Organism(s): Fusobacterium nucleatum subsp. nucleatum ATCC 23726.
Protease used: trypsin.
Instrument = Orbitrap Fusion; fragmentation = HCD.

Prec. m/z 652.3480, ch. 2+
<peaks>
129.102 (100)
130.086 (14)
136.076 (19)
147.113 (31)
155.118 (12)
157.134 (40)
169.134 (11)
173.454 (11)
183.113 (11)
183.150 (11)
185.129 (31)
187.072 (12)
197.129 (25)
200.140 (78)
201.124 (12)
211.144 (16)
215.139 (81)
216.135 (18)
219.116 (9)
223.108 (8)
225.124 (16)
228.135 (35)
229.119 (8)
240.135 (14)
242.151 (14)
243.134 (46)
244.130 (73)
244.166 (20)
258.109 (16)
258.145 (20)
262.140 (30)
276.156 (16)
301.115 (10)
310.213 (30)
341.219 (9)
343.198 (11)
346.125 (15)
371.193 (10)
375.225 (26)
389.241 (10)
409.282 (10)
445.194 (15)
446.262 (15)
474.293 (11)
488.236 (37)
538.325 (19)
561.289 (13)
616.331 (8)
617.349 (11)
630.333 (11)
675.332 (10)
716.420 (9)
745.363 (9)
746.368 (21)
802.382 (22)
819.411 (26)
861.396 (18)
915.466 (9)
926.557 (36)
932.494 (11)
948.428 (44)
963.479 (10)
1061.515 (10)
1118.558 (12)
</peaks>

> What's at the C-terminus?
That is lysine (K).

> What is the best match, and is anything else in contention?
NIIAFEKPEDK (95%)

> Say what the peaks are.
147.113,y1
262.140,y2
488.236,y4
616.331,y5
963.479,y8
228.135,b2
341.219,b3
129.102,y1-H2O
130.086,y1-NH3
244.130,y2-H2O
200.140,a2
Further peaks fit a co-eluting peptide: IAGEISEEVVEK, charge 2, m/z 651.84; its peaks: b2 185.129, b3 242.151, y2 276.156, b4 371.193, y3 375.225, y4 474.293, y7 819.411, y8 932.494, y10 1118.558